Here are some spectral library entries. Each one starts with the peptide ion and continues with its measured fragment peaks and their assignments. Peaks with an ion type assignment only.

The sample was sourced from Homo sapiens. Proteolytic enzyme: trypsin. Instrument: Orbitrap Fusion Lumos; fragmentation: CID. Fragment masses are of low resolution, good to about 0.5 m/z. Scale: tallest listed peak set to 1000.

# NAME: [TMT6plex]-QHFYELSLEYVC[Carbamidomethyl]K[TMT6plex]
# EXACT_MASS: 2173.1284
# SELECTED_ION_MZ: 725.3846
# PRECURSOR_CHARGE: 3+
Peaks
(376.36, 224) [y1]  (377.31, 45) [y1 isotope]
(400.00, 40) [y4++]  (524.67, 162) [b6++]
(536.42, 1000) [y2]  (537.43, 289) [y2 isotope]
(559.17, 365) [b7-H2O++ or b7-NH3++]  (567.81, 77) [b7++]
(635.48, 410) [y3]  (636.48, 171) [y3 isotope]
(688.89, 409) [b9++]  (770.36, 277) [b10++]
(798.50, 304) [y4]  (927.52, 165) [y5]
(1047.63, 39) [b6]
P(correct): 99%

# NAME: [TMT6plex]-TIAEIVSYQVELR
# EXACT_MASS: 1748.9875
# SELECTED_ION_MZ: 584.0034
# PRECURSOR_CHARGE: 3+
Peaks
(288.20, 220) [y2]  (404.41, 169) [y6++]
(417.33, 455) [y3]  (418.33, 152) [y3 isotope]
(429.06, 1000) [b6++]  (448.08, 290) [y7++]
(463.58, 446) [b7-H2O++]  (472.54, 721) [b7++]
(497.61, 344) [y8++]  (516.38, 456) [y4]
(618.25, 172) [b9++ or y10++]  (644.47, 817) [y5 or b4]
(757.55, 645) [b5]  (807.50, 329) [y6]
(856.60, 290) [b6]  (894.56, 544) [y7]
(925.64, 143) [b7-H2O]
P(correct): 99%

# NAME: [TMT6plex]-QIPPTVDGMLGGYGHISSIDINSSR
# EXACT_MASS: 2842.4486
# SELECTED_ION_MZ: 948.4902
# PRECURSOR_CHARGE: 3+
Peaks
(358.24, 196) [b1]  (443.34, 100) [a2]
(471.35, 556) [b2]  (576.34, 377) [y5]
(691.37, 216) [y6]  (753.34, 105) [y14++]
(782.00, 176) [y15++]  (838.42, 103) [y16++]
(877.04, 570) [b15++]  (891.51, 300) [y8]
(903.96, 89) [y17++]  (932.51, 235) [y18++]
(933.64, 306) [b16++]  (977.12, 147) [b17++]
(978.60, 885) [y9]  (979.57, 137) [y9 isotope]
(980.69, 253) [b7]  (1037.71, 161) [b8]
(1068.18, 210) [b19-H2O++]  (1091.68, 425) [y10]
(1092.81, 98) [y10 isotope]  (1134.67, 582) [b20++]
(1168.72, 197) [b9]  (1178.22, 189) [y23-H2O++]
(1187.27, 1000) [y23++]  (1191.23, 194) [b21++]
(1228.67, 134) [y11]  (1243.75, 124) [y24++]
(1281.74, 149) [b10]  (1282.59, 90) [b10 isotope]
(1285.78, 265) [y12]  (1395.85, 107) [b12]
(1505.81, 101) [y14]  (1558.86, 151) [b13]
(1562.91, 225) [y15]  (1615.86, 194) [b14]
(1675.97, 90) [y16]
P(correct): 99%

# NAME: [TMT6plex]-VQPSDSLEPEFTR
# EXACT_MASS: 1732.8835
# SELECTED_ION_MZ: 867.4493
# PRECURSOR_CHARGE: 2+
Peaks
(301.33, 84) [a1]  (329.24, 203) [b1]
(423.26, 115) [y3]  (429.37, 60) [a2]
(457.33, 414) [b2]  (632.36, 85) [y5-NH3]
(649.39, 932) [y5]  (694.39, 86) [y12-H2O++]
(756.50, 892) [b5]  (778.49, 60) [y6]
(843.49, 77) [b6]  (858.72, 204) [prec-H2O++]
(956.61, 113) [b7]  (978.57, 1000) [y8]
(1085.64, 955) [b8]  (1180.62, 61) [y10]
(1277.69, 922) [y11]  (1278.73, 70) [y11 isotope]
(1311.75, 184) [b10]  (1387.73, 60) [y12-H2O]
(1388.70, 235) [y12-NH3]  (1405.71, 207) [y12]
(1559.87, 65) [b12]
P(correct): 99%

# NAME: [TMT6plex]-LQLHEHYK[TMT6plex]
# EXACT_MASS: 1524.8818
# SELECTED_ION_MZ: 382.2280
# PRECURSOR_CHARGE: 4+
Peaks
(136.07, 182) [imm Y]  (270.22, 275) [y2++]
(315.00, 181) [y5+++]  (330.05, 229) [b6+++]
(343.29, 99) [b1]  (376.31, 479) [y1]
(377.26, 43) [y1 isotope]  (394.25, 80) [y4-H2O++]
(403.26, 71) [y4++]  (425.82, 67) [b5++]
(471.67, 508) [y5++]  (494.42, 1000) [b6++]
(528.39, 163) [y6++]  (539.34, 162) [y2]
(584.44, 105) [b3]  (850.57, 39) [b5]
P(correct): 99%

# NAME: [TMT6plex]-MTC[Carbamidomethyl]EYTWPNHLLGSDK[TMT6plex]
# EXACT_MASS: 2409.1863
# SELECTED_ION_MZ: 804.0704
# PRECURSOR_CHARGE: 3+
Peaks
(376.32, 367) [y1]  (474.34, 159) [y2-NH3]
(578.49, 176) [y3]  (605.65, 484) [y9++]
(635.45, 942) [y4]  (636.43, 290) [y4 isotope]
(748.53, 1000) [y5]  (749.55, 549) [y5 isotope]
(751.45, 150) [b4]  (775.76, 895) [b10++]
(832.36, 881) [b11++]  (861.62, 361) [y6]
(862.63, 203) [y6 isotope]  (888.45, 188) [b12++]
(998.66, 155) [y7]  (1015.49, 311) [b6]
(1016.57, 176) [b6 isotope]  (1183.56, 144) [b7-H2O]
(1201.58, 395) [b7]  (1209.79, 179) [y9]
(1210.74, 142) [y9 isotope]
P(correct): 99%